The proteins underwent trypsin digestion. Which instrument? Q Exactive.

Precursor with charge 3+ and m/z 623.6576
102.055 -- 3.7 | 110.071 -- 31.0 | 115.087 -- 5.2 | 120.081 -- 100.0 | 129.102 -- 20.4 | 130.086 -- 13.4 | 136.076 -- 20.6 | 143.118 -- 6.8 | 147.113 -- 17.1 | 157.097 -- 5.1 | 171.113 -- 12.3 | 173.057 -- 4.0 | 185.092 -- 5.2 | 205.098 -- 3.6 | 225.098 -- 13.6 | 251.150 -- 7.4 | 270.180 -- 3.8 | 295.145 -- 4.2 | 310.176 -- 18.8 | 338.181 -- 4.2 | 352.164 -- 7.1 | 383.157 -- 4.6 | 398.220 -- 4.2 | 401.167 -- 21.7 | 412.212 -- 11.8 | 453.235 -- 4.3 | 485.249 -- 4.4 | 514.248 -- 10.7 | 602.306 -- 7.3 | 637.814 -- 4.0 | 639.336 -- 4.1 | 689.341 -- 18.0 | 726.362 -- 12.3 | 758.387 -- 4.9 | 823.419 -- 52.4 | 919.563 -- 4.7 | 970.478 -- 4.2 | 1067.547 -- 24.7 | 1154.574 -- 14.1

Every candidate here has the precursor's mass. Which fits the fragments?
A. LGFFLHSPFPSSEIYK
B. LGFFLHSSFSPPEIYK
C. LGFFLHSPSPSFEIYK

The answer is A. b and y ions matched to peaks: 9 for A, 5 for B and 6 for C.

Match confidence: near certain, 99%
Peaks accounted for:
immonium E 102.055
immonium H 110.071
immonium F 120.081
y1-H2O 129.102
y1-NH3 130.086
immonium Y 136.076
a2 143.118
y1 147.113
internal SP-CO 157.097
b2 171.113
internal SP 185.092
internal GF 205.098
internal HS 225.098
internal LH 251.150
internal FF 295.145
y2 310.176
internal LHS 338.181
internal GFF 352.164
internal FLH 398.220
internal PSSE 401.167
y7²⁺ 412.212
internal FLHS 485.249
internal PSSEI 514.248
y5 639.336
y6 726.362
y7 823.419
y9 1067.547
y10 1154.574